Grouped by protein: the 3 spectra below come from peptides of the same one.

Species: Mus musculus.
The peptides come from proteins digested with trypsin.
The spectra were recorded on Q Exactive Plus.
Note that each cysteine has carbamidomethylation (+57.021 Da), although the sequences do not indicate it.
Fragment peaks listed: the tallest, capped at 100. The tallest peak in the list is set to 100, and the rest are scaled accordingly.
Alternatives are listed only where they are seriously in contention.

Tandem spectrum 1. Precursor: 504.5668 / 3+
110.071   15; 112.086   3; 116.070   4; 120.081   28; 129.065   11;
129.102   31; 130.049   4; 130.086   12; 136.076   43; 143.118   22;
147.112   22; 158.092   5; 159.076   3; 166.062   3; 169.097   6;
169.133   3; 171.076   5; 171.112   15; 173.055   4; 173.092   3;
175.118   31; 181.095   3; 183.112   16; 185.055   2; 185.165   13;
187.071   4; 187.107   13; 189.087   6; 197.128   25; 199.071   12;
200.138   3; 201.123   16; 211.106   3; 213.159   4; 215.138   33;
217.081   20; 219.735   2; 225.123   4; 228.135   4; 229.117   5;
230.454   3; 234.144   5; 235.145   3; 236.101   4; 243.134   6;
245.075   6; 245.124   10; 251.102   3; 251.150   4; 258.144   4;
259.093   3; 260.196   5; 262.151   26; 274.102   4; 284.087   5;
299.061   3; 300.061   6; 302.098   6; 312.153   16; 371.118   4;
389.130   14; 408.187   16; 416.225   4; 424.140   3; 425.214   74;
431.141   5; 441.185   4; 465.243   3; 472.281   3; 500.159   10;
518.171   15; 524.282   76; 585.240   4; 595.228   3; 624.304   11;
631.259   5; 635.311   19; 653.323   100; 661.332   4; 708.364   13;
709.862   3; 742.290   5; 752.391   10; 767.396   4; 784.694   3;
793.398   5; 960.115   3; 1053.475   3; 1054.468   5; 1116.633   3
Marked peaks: 175.12 = y1 +R, 262.15 = y2 +S, 425.21 = y3 +Y, 524.28 = y4 +V, 653.32 = y5 +E, 752.39 = y6 +V, 1053.48 = y9 +GDE, 243.13 = b2 +EI, 631.26 = b6, 158.09 = y1-17, 245.12 = y2-17, 408.19 = y3-17, 635.31 = y5-18, 225.12 = b2-18, 312.15 = b3-18, 742.29 = b7-18, 215.14 = a2, 159.08 = internal-EG-28, 173.06 = internal-GD, 183.11 = internal-IS-18, 187.07 = internal-EG, 189.09 = internal-SE-28, 199.07 = internal-SE-18, 201.12 = internal-IS, 211.11 = internal-EV-18, 217.08 = internal-SE, 229.12 = internal-EV, 245.08 = internal-DE, 251.10 = internal-YS, 274.10 = internal-SEG, 284.09 = internal-EGD-18, 302.10 = internal-EGD, 389.13 = internal-SEGD, 431.14 = internal-EGDE, 112.09 = Imm-R-17, 136.08 = Imm-Y
Proposed peptide: EISEGDEVEVYSR - very high

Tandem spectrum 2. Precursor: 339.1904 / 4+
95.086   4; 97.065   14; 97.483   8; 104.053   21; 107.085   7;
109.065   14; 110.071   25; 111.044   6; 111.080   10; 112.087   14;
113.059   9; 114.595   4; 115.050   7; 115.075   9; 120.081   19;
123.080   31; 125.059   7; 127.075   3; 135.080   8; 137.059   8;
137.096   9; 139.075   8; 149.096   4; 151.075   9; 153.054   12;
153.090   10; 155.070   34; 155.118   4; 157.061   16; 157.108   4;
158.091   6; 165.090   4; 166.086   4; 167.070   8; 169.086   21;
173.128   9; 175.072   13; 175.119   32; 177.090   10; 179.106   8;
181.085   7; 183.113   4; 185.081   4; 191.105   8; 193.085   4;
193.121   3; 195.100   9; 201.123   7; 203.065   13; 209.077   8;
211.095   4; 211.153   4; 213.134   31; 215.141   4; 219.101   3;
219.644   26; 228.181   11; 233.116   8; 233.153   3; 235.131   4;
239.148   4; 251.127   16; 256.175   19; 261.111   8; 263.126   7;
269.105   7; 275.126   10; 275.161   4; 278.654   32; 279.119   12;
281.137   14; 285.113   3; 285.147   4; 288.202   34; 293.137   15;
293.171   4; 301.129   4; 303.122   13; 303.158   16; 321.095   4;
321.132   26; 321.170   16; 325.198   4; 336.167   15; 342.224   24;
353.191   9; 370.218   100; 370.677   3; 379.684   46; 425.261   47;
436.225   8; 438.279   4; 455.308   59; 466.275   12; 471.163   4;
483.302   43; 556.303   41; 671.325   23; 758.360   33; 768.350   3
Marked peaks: 175.12 = y1 +R, 288.20 = y2 +L, 425.26 = y3 +H, 213.13 = y3^2, 556.30 = y4 +M, 278.65 = y4^2, 671.33 = y5 +D, 336.17 = y5^2, 758.36 = y6 +S, 379.68 = y6^2, 436.23 = y7^2 +L, 256.18 = b2 +RV, 370.22 = b3 +N, 483.30 = b4 +I, 157.11 = y1-18, 158.09 = y1-17, 370.68 = y6-18^2, 239.15 = b2-17, 120.08 = b2-17^2, 353.19 = b3-17, 466.28 = b4-17, 228.18 = a2, 342.22 = a3, 455.31 = a4, 173.13 = internal-LS-28, 175.07 = internal-SD-28, 183.11 = internal-LS-18, 201.12 = internal-LS, 203.07 = internal-SD, 269.11 = internal-MH, 471.16 = internal-SDMH, 104.05 = Imm-M, 110.07 = Imm-H, 112.09 = Imm-R-17
Proposed peptide: RVNILSDMHLR - very high

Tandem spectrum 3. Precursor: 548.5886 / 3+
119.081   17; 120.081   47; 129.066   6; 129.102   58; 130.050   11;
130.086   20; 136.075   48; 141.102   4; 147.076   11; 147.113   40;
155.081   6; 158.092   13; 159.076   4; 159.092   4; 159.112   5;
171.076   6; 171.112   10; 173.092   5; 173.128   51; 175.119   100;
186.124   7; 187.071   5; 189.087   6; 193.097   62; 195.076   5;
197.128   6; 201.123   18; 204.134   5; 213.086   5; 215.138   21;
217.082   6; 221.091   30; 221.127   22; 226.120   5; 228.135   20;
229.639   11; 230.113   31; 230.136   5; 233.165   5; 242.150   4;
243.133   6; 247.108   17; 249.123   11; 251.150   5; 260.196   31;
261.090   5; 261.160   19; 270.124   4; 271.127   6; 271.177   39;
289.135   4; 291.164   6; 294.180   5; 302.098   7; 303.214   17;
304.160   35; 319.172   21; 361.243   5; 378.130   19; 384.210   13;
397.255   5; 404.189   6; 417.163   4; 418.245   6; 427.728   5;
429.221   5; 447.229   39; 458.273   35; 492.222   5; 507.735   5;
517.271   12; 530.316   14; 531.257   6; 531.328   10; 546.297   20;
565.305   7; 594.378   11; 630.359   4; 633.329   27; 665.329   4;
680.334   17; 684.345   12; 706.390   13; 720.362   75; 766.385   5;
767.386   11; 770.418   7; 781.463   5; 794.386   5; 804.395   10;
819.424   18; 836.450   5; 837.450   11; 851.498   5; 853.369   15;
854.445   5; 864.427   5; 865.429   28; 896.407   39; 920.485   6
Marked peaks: 175.12 = y1 +R, 319.17 = y3 +GS, 447.23 = y4 +Q, 546.30 = y5 +V, 633.33 = y6 +S, 720.36 = y7 +S, 819.42 = y8 +V, 920.49 = y9 +T, 221.09 = b2 +GY, 158.09 = y1-17, 429.22 = y4-18, 193.10 = a2, 417.16 = internal-ATDE, 136.08 = Imm-Y
Proposed peptide: GYATDESTVSSVQGSR - very high

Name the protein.
RNA-binding protein FXR1 (Fxr1, Q61584).

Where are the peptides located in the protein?
EISEGDEVEVYSR (58-70), RVNILSDMHLR (180-190), GYATDESTVSSVQGSR (395-410).

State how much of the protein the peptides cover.
Of 677 residues, they cover 40 (6%).